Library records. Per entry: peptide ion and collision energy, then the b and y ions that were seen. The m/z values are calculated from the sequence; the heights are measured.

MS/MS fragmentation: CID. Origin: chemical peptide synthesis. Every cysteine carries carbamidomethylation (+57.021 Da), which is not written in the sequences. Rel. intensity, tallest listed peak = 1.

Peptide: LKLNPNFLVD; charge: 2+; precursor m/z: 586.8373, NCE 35
233.113, 0.07 <y2>
346.197, 0.02 <y3>
414.242, 0.04 <b7(2+)>
469.313, 0.09 <b4>
470.784, 0.48 <b8(2+)>
493.266, 0.01 <y4>
520.319, 1.00 <b9(2+)>
680.409, 0.02 <b6>
704.361, 0.05 <y6>
827.477, 0.08 <b7>
940.561, 0.23 <b8>

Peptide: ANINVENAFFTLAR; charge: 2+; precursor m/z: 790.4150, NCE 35
246.156, 0.06 <y2>
299.171, 0.04 <b3>
359.240, 0.10 <y3>
413.214, 0.05 <b4>
460.288, 0.28 <y4>
512.283, 0.26 <b5>
607.356, 0.39 <y5>
641.325, 0.12 <b6>
697.875, 0.24 <y12(2+)>
754.425, 0.44 <y6>
755.368, 0.16 <b7>
825.462, 0.18 <y7>
826.405, 0.17 <b8>
939.505, 0.38 <y8>
973.474, 0.11 <b9>
1068.547, 1.00 <y9>
1120.542, 0.11 <b10>
1167.616, 0.21 <y10>
1221.590, 0.06 <b11>
1281.659, 0.26 <y11>
1334.674, 0.07 <b12>
1394.743, 0.02 <y12>
1405.711, 0.05 <b13>

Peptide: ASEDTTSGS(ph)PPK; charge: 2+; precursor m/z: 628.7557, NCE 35
244.166, 0.18 <y2>
288.119, 0.08 <b3>
326.639, 0.03 <y6(2+)>
341.218, 1.00 <y3>
403.146, 0.33 <b4>
427.686, 0.02 <y8(2+)>
485.200, 0.12 <y9(2+)>
504.194, 0.51 <b5>
508.217, 0.28 <y4>
549.721, 0.52 <y10(2+)>
565.238, 0.79 <y5>
593.237, 0.49 <y11(2+)>
605.241, 0.79 <b6>
652.270, 0.86 <y6>
692.273, 0.26 <b7>
749.295, 0.11 <b8>
753.318, 0.86 <y7>
854.366, 0.47 <y8>
916.293, 0.12 <b9>
969.392, 0.33 <y9>
1013.346, 0.04 <b10>
1098.435, 0.05 <y10>
1110.399, 0.05 <b11>

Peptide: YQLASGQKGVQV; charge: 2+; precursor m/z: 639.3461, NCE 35
246.145, 0.14 <y2>
292.129, 0.46 <b2>
401.725, 0.04 <y8(2+)>
402.235, 0.02 <y4>
405.213, 0.23 <b3>
467.243, 0.02 <b9(2+)>
476.250, 0.18 <b4>
493.785, 0.03 <y10(2+)>
516.777, 0.05 <b10(2+)>
530.330, 0.08 <y5>
557.814, 0.03 <y11(2+)>
563.282, 0.18 <b5>
580.807, 1.00 <b11(2+)>
658.388, 0.03 <y6>
715.410, 0.24 <y7>
748.362, 0.09 <b7>
802.442, 0.38 <y8>
873.479, 0.35 <y9>
876.457, 0.07 <b8>
933.479, 0.05 <b9>
986.563, 0.51 <y10>
1032.547, 0.67 <b10>

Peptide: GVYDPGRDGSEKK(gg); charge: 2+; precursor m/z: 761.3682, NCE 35
261.156, 0.03 <y1>
320.160, 0.01 <b3>
389.251, 0.05 <y2>
544.278, 1.00 <y9(2+)>
601.792, 0.02 <y10(2+)>
631.294, 0.01 <b12(2+)>
662.347, 0.04 <y5>
683.323, 0.05 <y11(2+)>
732.857, 0.01 <y12(2+)>
745.363, 0.01 <b7>
777.374, 0.02 <y6>
860.390, 0.03 <b8>
1087.549, 0.08 <y9>
1133.486, 0.02 <b11>
1261.581, 0.02 <b12>

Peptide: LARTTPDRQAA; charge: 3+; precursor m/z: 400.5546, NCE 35
161.092, 0.02 <y2>
185.128, 0.01 <b2>
221.642, 0.02 <b4(2+)>
272.166, 0.20 <b5(2+)>
320.692, 0.11 <b6(2+)>
329.169, 1.00 <y6(2+)>
341.230, 0.03 <b3>
378.206, 0.06 <b7(2+)>
379.693, 0.31 <y7(2+)>
430.217, 0.02 <y8(2+)>
442.277, 0.02 <b4>
445.252, 0.04 <y4>
456.257, 0.03 <b8(2+)>
508.268, 0.08 <y9(2+)>
520.286, 0.12 <b9(2+)>
543.325, 0.49 <b5>
555.804, 0.51 <b10(2+)>
560.279, 0.05 <y5>
640.378, 0.02 <b6>
657.331, 0.26 <y6>

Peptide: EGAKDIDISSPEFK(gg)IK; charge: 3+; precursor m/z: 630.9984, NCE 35
187.071, 0.04 <b2>
258.108, 0.01 <b3>
260.197, 0.03 <y2>
389.727, 0.03 <y5(2+)>
421.716, 0.03 <b8(2+)>
438.253, 1.00 <y6(2+)>
465.232, 0.05 <b9(2+)>
481.769, 0.46 <y7(2+)>
501.230, 0.02 <b5>
502.335, 0.09 <y3>
508.748, 0.03 <b10(2+)>
525.285, 0.13 <y8(2+)>
557.275, 0.02 <b11(2+)>
581.827, 0.20 <y9(2+)>
614.314, 0.03 <b6>
621.796, 0.05 <b12(2+)>
649.403, 0.16 <y4>
695.330, 0.04 <b13(2+)>
729.341, 0.26 <b7>
753.396, 0.04 <y12(2+)>
778.446, 0.09 <y5>
816.399, 0.08 <b14(2+)>
817.443, 0.13 <y13(2+)>
842.425, 0.16 <b8>
852.962, 0.01 <y14(2+)>
872.941, 0.13 <b15(2+)>
875.499, 0.73 <y6>
929.457, 0.12 <b9>
962.531, 0.16 <y7>
1016.490, 0.25 <b10>
1049.563, 0.09 <y8>

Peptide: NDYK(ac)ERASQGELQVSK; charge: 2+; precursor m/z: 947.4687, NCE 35
333.213, 0.06 <y3>
393.140, 0.03 <b3>
444.743, 0.04 <y8(2+)>
461.272, 0.05 <y4>
503.733, 0.02 <b8(2+)>
563.246, 0.03 <b4>
567.762, 0.02 <b9(2+)>
574.356, 0.13 <y5>
596.273, 0.01 <b10(2+)>
601.828, 0.06 <y11(2+)>
660.794, 0.08 <b11(2+)>
666.349, 0.04 <y12(2+)>
692.289, 0.03 <b5>
703.398, 0.06 <y6>
717.336, 0.06 <b12(2+)>
751.402, 0.04 <y13(2+)>
760.420, 0.17 <y7>
781.366, 0.17 <b13(2+)>
830.900, 0.08 <b14(2+)>
832.934, 1.00 <y14(2+)>
848.390, 0.10 <b6>
874.416, 0.21 <b15(2+)>
888.479, 0.04 <y8>
890.447, 0.07 <y15(2+)>
919.427, 0.27 <b7>
975.511, 0.06 <y9>
1006.459, 0.08 <b8>
1046.548, 0.09 <y10>
1134.517, 0.17 <b9>
1191.539, 0.07 <b10>
1202.649, 0.05 <y11>
1320.582, 0.32 <b11>
1331.691, 0.04 <y12>
1433.666, 0.25 <b12>
1501.797, 0.02 <y13>
1561.724, 0.20 <b13>
1660.792, 0.21 <b14>
1747.825, 0.04 <b15>